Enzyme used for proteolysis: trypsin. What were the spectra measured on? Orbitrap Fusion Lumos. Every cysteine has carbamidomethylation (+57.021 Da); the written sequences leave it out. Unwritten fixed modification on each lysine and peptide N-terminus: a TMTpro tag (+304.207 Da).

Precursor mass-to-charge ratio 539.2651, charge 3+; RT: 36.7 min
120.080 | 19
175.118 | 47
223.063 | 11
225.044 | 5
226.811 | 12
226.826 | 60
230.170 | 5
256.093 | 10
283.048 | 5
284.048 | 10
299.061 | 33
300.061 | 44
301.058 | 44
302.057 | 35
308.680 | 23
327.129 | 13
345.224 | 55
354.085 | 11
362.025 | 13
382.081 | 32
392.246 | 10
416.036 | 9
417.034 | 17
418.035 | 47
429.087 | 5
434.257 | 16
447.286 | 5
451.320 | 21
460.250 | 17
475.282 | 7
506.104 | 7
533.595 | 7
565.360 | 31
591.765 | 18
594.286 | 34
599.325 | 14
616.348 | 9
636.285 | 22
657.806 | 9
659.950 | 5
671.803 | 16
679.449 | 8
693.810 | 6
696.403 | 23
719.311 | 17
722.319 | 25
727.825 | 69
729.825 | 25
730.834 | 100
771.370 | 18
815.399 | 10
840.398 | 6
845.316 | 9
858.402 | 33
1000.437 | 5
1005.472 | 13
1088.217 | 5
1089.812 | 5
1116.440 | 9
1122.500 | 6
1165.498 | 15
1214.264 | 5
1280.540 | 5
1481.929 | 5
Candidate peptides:
  ECFSGDRDAVR (firm)
Mods: only the fixed ones
Calculated mass: 1614.7745 Da
Share of listed intensity explained: 30%
Neutral mass: 1614.773 Da
Residues the ladder does not order: F3-D6
Fragment matches:
ion	m/z
imm. F	120.08
y1	175.12
y5(2+)	308.68
y3	345.22
b1	434.26
y4	460.25
y10(2+)	591.77
b2	594.29
y5-17	599.33
y5	616.35
b8(2+)	636.29
b9(2+)	671.80
y7-17	771.37
y8-17	858.40
b6	1000.44
y9-17	1005.47
y10-17	1165.50